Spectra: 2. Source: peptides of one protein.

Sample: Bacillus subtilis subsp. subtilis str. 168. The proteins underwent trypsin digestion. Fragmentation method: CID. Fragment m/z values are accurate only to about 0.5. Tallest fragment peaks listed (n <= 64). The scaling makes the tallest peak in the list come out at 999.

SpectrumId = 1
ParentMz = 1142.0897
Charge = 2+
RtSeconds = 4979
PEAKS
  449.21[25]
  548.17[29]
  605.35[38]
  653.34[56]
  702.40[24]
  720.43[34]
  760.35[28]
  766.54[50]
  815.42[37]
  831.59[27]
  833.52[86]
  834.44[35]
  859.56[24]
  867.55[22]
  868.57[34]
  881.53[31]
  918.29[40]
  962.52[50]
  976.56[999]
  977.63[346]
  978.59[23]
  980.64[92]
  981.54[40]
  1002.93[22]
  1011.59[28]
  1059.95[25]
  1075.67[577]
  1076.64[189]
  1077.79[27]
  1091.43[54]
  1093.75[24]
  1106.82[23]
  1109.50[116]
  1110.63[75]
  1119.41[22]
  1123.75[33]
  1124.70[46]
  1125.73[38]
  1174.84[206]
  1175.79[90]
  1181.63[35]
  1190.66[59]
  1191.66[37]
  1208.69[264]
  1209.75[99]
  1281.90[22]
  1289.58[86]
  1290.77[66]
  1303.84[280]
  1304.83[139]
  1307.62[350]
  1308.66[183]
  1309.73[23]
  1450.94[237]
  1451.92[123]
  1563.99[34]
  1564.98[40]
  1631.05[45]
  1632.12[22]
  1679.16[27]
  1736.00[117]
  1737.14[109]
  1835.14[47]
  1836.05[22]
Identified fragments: b4 449.21; b5 548.17; b6 605.35; y5 653.34; b7-H2O 702.40; b7 720.43; y6 766.54; b8-H2O 815.42; b8 833.52; b8 M+1 834.44; y15(2+) 868.57; y16(2+) 918.29; b9-H2O 962.52; y8 976.56; y8 M+1 977.63; b9 980.64; b9 M+1 981.54; y9 1075.67; y9 M+1 1076.64; b10 1109.50; b10 M+1 1110.63; y10 1174.84; y10 M+1 1175.79; b11-H2O 1190.66; b11-H2O M+1 1191.66; b11 1208.69; b11 M+1 1209.75; b12-H2O 1289.58; b12-H2O M+1 1290.77; y11 1303.84; y11 M+1 1304.83; b12 1307.62; b12 M+1 1308.66; y12 1450.94; y12 M+1 1451.92; y13 1563.99; y13 M+1 1564.98; b15 1631.05; b15 M+1 1632.12; y14 1679.16; y15 1736.00; y15 M+1 1737.14; y16 1835.14; y16 M+1 1836.05
Best match: DYGIVGDLFEVVPLLTEEFK
Assignment confidence: 99%
Next best: nothing close

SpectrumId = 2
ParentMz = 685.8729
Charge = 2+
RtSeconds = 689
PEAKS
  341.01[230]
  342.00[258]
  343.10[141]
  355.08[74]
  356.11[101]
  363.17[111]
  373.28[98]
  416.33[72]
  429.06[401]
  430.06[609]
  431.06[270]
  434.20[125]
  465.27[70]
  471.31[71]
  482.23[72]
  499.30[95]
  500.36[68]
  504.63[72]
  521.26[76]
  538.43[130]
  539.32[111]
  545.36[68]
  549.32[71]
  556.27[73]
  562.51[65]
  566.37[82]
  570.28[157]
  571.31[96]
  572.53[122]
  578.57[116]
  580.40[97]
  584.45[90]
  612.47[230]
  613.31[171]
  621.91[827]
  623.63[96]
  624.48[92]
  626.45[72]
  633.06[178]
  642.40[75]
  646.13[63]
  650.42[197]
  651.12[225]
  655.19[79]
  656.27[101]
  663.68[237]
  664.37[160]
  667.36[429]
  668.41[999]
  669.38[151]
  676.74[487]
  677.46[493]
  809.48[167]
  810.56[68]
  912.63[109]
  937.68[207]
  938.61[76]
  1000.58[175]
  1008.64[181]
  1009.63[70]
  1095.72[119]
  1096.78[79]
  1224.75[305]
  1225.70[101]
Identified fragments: y3 363.17; y4-H2O 416.33; y4 434.20; y5-NH3 545.36; y5 562.51; y11-H2O(2+) 626.45; precursor-H2O(2+) 676.74; b7 809.48; b7 M+1 810.56; b8 937.68; b8 M+1 938.61; y9 1000.58; b9 1008.64; b9 M+1 1009.63; b10 1095.72; b10 M+1 1096.78; b11 1224.75; b11 M+1 1225.70
Best match: TIRPNNIQASEK
Assignment confidence: 99%
Next best: nothing close

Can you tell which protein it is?
Electron transfer flavoprotein subunit alpha (etfA, P94551).

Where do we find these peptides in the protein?
TIRPNNIQASEK (154-165), DYGIVGDLFEVVPLLTEEFK (300-319).

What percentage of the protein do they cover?
In residues: 32 of 325, or 10%.